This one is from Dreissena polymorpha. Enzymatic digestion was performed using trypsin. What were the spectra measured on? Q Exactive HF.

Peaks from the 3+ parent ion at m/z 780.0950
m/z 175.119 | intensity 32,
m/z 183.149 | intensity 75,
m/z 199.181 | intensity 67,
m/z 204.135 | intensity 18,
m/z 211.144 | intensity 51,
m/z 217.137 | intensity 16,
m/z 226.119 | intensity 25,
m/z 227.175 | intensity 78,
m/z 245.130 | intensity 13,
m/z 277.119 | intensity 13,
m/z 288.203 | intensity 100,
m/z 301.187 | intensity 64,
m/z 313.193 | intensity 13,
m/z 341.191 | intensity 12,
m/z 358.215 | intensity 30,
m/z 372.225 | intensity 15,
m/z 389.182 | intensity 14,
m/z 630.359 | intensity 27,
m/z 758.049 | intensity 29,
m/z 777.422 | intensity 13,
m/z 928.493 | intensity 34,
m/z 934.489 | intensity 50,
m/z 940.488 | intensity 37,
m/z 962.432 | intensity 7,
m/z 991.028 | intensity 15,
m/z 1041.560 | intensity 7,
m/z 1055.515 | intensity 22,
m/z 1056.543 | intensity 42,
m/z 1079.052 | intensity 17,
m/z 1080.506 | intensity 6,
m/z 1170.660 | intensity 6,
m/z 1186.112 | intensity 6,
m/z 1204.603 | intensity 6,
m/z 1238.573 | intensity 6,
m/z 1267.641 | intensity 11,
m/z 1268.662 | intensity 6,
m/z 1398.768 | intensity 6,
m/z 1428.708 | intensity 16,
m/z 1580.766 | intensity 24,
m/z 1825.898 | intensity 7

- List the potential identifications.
  LLMLPSRVPYIDYFGLGDLR - firm

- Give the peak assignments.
  y1 at 175.119, internal-LP-CO at 183.149, a2 at 199.181, internal-LP at 211.144, internal-LM-CO at 217.137, b2 at 227.175, internal-LM at 245.130, y2 at 288.203, internal-PSR at 341.191, b3 at 358.215, y6 at 630.359, y7 at 777.422, y16 2+ at 934.489, y8 at 940.488, y17 2+ at 991.028, y9 at 1055.515, y18 2+ at 1056.543, b10 at 1170.660, b12 at 1398.768, y12 at 1428.708

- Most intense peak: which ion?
  The signal at m/z 288.203 corresponds to y2, namely the last 2 residues (LR), charge 1+.

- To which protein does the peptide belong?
  NADH dehydrogenase [ubiquinone] iron-sulfur protein 5 (DPMN_092186, A0A9D4R0R0), residues 36 to 55.

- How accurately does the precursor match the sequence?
  Theory gives m/z 780.0924; the error is then +3.3 ppm.